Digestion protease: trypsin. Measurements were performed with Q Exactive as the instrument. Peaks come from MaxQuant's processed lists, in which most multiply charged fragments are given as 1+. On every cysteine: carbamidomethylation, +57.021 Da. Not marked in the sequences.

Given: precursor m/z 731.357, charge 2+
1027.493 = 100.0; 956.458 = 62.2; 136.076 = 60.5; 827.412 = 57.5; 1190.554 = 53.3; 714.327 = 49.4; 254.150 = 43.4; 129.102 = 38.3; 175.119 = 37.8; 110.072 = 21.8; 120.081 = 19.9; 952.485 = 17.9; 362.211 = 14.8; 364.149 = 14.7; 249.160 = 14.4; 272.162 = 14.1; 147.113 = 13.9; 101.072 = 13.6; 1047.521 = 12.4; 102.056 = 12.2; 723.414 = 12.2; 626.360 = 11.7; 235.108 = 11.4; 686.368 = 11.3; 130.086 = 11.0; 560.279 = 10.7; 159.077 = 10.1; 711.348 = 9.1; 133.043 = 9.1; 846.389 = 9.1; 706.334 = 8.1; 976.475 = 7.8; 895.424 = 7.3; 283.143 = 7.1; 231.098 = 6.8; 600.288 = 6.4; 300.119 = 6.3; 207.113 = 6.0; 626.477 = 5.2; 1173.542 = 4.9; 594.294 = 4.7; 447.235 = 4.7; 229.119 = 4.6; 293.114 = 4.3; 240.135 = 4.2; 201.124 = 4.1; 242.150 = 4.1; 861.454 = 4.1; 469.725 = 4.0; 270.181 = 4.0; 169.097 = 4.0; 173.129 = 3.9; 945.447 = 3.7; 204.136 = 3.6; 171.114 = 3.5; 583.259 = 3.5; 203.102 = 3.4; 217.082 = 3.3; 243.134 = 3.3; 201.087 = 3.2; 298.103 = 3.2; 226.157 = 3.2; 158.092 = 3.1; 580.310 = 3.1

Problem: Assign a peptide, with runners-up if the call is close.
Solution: ASIYAEINH(+15.99)GTNR, 0.90

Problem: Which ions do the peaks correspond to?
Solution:
175.119  y1
447.235  y4
600.288  y5
714.327  y6
827.412  y7
956.458  y8
1027.493  y9
1190.554  y10
159.077  b2
272.162  b3
1173.542  b11
158.092  y1-NH3
583.259  y5-NH3
469.725  y8-H2O++
254.150  b3-H2O
173.129  int SI-CO
201.087  int AE
201.124  int SI
207.113  int YA-CO
235.108  int YA
243.134  int EI
364.149  int YAE
102.056  imm E
110.072  imm H
136.076  imm Y

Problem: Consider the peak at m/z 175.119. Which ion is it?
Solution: At m/z 175.119 the ion is y1, which denotes the last residue (R), charge 1+.

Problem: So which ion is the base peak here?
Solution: The m/z 1027.493 peak is y9, meaning the last 9 residues (AEINHGTNR), charge 1+.